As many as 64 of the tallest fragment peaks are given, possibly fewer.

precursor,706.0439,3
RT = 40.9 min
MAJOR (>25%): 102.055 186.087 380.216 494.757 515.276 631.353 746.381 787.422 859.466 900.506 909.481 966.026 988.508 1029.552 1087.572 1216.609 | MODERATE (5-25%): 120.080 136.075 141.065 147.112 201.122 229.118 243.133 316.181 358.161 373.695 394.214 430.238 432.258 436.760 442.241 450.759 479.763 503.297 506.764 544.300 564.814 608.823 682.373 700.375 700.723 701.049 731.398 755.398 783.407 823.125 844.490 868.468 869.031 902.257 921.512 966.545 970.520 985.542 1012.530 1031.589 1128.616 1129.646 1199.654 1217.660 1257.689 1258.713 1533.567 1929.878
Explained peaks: 147.112 [y1 +K]; 432.258 [y3 +RE]; 503.297 [y4 +A]; 631.353 [y5 +Q]; 316.181 [y5 2+]; 746.381 [y6 +D]; 373.695 [y6 2+]; 859.466 [y7 +L]; 430.238 [y7 2+]; 988.508 [y8 +E]; 494.757 [y8 2+]; 1087.572 [y9 +V]; 544.300 [y9 2+]; 1216.609 [y10 +E]; 608.823 [y10 2+]; 909.481 [y15 2+]; 966.026 [y16 2+ +L]; 186.087 [b2 +AN]; 787.422 [b7]; 394.214 [b7 2+]; 900.506 [b8 +L]; 450.759 [b8 2+]; 1029.552 [b9 +E]; 515.276 [b9 2+]; 1128.616 [b10 +V]; 564.814 [b10 2+]; 442.241 [b8-NH3 2+]; 1012.530 [b9-NH3]; 506.764 [b9-NH3 2+]; 700.375 [precursor-NH3 3+]; 201.122 [int EV-CO]; 229.118 [int EV]; 243.133 [int LE]; 358.161 [int EVE]; 102.055 [immonium E]; 120.080 [immonium F]
Match: ANLGRQFLEVELDQAREK
Chance of being right: 99%
Elemental formula: C91H150N28O30
Precursor error: +1.2 ppm
Protein: Nuclear mitotic apparatus protein 1 (NUMA1, Q14980)
Protein positions: 1458-1475
Organism: Homo sapiens

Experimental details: The sample is from Homo sapiens. The protease used was trypsin. The fragments were produced by HCD.